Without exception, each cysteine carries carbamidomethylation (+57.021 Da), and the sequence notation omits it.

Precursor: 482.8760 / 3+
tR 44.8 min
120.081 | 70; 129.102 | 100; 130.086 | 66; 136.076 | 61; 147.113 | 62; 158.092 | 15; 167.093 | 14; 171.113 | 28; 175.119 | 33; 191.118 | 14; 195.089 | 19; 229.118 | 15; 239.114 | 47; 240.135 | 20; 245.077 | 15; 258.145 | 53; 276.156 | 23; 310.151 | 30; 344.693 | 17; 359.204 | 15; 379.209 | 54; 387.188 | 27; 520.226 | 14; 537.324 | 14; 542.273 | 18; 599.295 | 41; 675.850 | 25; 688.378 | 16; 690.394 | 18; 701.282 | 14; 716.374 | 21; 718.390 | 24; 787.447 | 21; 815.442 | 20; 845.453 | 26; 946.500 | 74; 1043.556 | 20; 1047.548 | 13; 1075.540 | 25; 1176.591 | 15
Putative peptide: THAFEDM[Oxidation]GYGFR (99%)
Chemical formula: C64H87N17O20S | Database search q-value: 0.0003 | Protein: DUF1565 domain-containing protein (TDE_2210, Q73KK8) | Measured neutral mass: 1445.606 Da
Annotated peaks: 120.08 immonium F, 136.08 immonium Y, 158.09 y1-NH3, 175.12 y1, 239.11 b2, 310.15 b3, 379.21 y3, 542.27 y4, 599.30 y5, 701.28 b6

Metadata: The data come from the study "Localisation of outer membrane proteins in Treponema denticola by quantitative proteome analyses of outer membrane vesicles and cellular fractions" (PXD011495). Taxonomy: Treponema denticola ATCC 35405. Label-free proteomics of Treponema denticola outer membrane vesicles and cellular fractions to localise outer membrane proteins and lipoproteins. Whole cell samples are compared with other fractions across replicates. Conditions of this sample: strain: ATCC 35405. Enzyme used for proteolysis: trypsin. Instrument and fragmentation method: Q Exactive, HCD.